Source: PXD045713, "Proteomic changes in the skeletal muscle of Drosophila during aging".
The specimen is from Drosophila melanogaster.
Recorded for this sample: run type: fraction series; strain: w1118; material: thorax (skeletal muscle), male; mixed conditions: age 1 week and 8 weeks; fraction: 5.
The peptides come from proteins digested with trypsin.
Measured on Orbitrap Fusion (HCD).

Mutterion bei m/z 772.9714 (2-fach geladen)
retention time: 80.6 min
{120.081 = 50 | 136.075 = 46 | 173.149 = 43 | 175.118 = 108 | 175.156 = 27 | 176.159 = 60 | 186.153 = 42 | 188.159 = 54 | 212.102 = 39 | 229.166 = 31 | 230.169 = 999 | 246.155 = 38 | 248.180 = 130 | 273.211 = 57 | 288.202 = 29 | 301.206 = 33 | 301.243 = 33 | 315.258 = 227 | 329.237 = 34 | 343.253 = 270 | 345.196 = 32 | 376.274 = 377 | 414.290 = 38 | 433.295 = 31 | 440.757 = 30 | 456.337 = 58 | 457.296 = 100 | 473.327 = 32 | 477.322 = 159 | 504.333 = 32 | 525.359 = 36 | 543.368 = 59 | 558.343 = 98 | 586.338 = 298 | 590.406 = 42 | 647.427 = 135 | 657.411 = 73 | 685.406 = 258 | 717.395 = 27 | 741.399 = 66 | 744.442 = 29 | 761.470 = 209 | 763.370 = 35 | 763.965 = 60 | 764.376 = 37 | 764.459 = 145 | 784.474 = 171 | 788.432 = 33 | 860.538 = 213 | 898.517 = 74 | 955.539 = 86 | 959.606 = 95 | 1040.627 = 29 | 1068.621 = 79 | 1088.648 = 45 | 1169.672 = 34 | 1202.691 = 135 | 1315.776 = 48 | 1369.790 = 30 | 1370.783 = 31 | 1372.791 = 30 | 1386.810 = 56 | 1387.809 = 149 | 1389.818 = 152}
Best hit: [TMT6plex]-INEVVNGLTK[TMT6plex] - 0.99
Modifications: a TMT 6/10/11-plex tag on the N-terminus and a TMT 6/10/11-plex tag on K10; Formula: C63[13C]8H123N15[15N]2O20; Mass error: -3.7 ppm; Matched intensity: 70%; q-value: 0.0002; Source protein: Platelet-activating factor acetylhydrolase IB subunit beta homolog (Paf-AHalpha, Q9VXP4); Taxon: Drosophila melanogaster; Measured neutral mass: 1543.928 Da; Order not fixed by the main ion series: none
Assignments:
* 376.274 = y1
* 477.322 = y2
* 590.406 = y3
* 647.427 = y4
* 761.470 = y5
* 860.538 = y6
* 959.606 = y7
* 1088.648 = y8
* 1202.691 = y9
* 343.253 = b1
* 457.296 = b2
* 586.338 = b3
* 685.406 = b4
* 784.474 = b5
* 898.517 = b6
* 955.539 = b7
* 1068.621 = b8
* 1169.672 = b9
* 744.442 = y5-NH3
* 315.258 = a1
* 558.343 = a3
* 657.411 = a4
* 1040.627 = a8
* 763.965 = prec-H2O++
* 764.459 = prec-NH3++
* 230.169 = tag ion